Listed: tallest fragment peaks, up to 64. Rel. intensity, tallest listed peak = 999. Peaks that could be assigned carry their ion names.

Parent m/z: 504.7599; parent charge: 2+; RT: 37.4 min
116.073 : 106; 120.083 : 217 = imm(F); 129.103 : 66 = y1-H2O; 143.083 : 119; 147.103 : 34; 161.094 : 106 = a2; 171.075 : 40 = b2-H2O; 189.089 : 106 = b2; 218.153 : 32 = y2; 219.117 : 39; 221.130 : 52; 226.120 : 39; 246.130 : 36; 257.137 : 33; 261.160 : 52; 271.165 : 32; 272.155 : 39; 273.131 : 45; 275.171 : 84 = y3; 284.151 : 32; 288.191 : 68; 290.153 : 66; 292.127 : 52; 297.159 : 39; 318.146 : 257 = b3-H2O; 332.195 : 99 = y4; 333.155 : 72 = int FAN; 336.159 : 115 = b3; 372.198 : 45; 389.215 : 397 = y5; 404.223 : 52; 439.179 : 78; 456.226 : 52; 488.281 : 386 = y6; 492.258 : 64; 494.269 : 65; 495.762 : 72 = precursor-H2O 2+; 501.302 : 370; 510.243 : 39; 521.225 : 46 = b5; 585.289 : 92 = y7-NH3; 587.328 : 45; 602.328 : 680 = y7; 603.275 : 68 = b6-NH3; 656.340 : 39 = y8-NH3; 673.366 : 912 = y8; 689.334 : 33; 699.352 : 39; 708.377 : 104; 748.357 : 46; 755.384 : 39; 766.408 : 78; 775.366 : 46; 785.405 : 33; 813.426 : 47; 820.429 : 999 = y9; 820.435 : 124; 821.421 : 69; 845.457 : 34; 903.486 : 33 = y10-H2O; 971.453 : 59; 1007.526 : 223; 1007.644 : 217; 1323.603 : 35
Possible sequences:
* STFANVGGGAK 99%
Monoisotopic mass: 1007.5036 Da | Error: +1.6 ppm | Bond coverage: 8 of 10 | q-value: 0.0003 | Observed mass: 1007.505 Da

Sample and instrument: Sediment microbial proteins extracted, stacking SDS-PAGE gel, in-gel trypsin digestion, C18 StageTip desalting, nanoLC C18 (75 µm x 15 cm) on TripleTOF 5600, searched against site metagenomes. Sample details: organism: marine sediment microbial community; material: marine sediment proteome. Cleavage enzyme: trypsin. Instrument used: TripleTOF 5600.